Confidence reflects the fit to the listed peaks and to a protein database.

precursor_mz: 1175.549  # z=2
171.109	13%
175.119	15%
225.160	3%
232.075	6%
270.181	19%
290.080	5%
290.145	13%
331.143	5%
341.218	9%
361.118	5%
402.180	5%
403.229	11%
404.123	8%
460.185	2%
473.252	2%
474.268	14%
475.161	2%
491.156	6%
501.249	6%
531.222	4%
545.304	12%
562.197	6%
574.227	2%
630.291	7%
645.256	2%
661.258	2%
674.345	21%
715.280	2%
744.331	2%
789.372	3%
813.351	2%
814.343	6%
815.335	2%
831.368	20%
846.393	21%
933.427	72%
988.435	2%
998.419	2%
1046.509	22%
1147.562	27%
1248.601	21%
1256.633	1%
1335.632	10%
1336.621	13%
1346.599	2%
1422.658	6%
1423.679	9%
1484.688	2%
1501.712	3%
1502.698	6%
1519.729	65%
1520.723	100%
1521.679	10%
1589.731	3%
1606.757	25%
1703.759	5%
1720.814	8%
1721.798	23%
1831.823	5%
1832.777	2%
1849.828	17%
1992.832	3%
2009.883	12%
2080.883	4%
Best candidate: AVVAC(+57.02)ENSPSSTTISGDEAAIDR 99%
Elemental formula: C94H156N28O40S | Explained intensity: 86% | Bond coverage: 20 of 22 | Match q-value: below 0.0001 | Neutral mass: 2349.083 Da | Residues whose order the peaks leave open: A1-V3
Marked peaks:
171.109	13% [?]
175.119	15% [y1]
225.160	3% [?]
232.075	6% [int. AC(+57.02)]
270.181	19% [b3]
290.080	5% [int. C(+57.02)E]
290.145	13% [y2]
331.143	5% [int. VAC(+57.02)]
341.218	9% [b4]
361.118	5% [int. AC(+57.02)E]
402.180	5% [?]
403.229	11% [y3]
404.123	8% [int. C(+57.02)EN]
460.185	2% [int. VAC(+57.02)E]
473.252	2% [a5]
474.268	14% [y4]
475.161	2% [int. AC(+57.02)EN]
491.156	6% [int. C(+57.02)ENS]
501.249	6% [b5]
531.222	4% [?]
545.304	12% [y5]
562.197	6% [?]
574.227	2% [?]
630.291	7% [b6]
645.256	2% [?]
661.258	2% [?]
674.345	21% [y6]
715.280	2% [?]
744.331	2% [b7]
789.372	3% [y7]
813.351	2% [b8-H2O]
814.343	6% [b8-NH3]
815.335	2% [?]
831.368	20% [b8]
846.393	21% [y8]
933.427	72% [y9]
988.435	2% [?]
998.419	2% [b10-NH3]
1046.509	22% [y10]
1147.562	27% [y11]
1248.601	21% [y12]
1256.633	1% [?]
1335.632	10% [y13]
1336.621	13% [?]
1346.599	2% [?]
1422.658	6% [y14]
1423.679	9% [?]
1484.688	2% [?]
1501.712	3% [y15-H2O]
1502.698	6% [y15-NH3]
1519.729	65% [y15]
1520.723	100% [y15 isotope]
1521.679	10% [?]
1589.731	3% [y16-NH3]
1606.757	25% [y16]
1703.759	5% [y17-NH3]
1720.814	8% [y17]
1721.798	23% [?]
1831.823	5% [y18-H2O]
1832.777	2% [?]
1849.828	17% [y18]
1992.832	3% [y19-NH3]
2009.883	12% [y19]
2080.883	4% [y20]

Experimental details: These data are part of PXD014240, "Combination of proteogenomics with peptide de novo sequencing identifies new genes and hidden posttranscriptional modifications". Biological source: Sordaria macrospora. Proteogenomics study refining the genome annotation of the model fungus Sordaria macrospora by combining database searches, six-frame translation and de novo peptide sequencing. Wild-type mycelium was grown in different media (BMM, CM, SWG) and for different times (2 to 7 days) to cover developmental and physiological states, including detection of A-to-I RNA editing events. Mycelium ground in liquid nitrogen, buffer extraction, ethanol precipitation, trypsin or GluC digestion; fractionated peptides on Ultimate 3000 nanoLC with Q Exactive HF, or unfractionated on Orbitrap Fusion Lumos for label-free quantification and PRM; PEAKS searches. Recorded for this sample: strain: R19027 (wild type); genotype: wild type; genome: PRJNA391581; material: mycelium; time: 7 days; medium: BMM liquid medium; method: trypsin digestion, pH 8. Protein cleavage by trypsin.